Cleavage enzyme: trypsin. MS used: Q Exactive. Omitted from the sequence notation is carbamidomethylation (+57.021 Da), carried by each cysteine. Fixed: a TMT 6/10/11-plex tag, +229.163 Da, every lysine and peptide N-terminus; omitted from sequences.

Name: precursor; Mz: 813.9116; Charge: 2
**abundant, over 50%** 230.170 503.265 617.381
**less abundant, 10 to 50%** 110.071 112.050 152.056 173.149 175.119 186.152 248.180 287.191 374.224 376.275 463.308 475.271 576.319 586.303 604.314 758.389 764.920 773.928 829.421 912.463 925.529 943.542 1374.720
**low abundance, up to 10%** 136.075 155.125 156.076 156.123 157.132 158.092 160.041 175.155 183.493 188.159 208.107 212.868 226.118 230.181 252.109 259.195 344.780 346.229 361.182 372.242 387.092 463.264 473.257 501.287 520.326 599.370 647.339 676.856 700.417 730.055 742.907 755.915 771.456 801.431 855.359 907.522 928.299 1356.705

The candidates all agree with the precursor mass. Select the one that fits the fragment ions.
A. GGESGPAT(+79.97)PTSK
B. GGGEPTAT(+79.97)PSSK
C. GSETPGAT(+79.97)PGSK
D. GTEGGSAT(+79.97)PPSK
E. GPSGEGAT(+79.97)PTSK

C, that is, GSETPGAT(+79.97)PGSK. How many b and y ions does each candidate match? 4 for A, 3 for B, 10 for C, 3 for D and 3 for E.

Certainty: 99%
Fragment matches:
230.170,whole tag
617.381,y4
503.265,b3
764.920,parent-H3PO4 2+
604.314,b4
912.463,b8-H3PO4
376.275,y1
475.271,a3
287.191,b1
925.529,y8-H3PO4
576.319,a4
374.224,b2
463.308,y2
586.303,b4-H2O
758.389,b6
829.421,b7
700.417,y5-H3PO4
599.370,y4-H2O
463.264,y8-H3PO4 2+
346.229,a2
520.326,y3
801.431,a7
771.456,y6-H3PO4
226.118,int. PGA
259.195,a1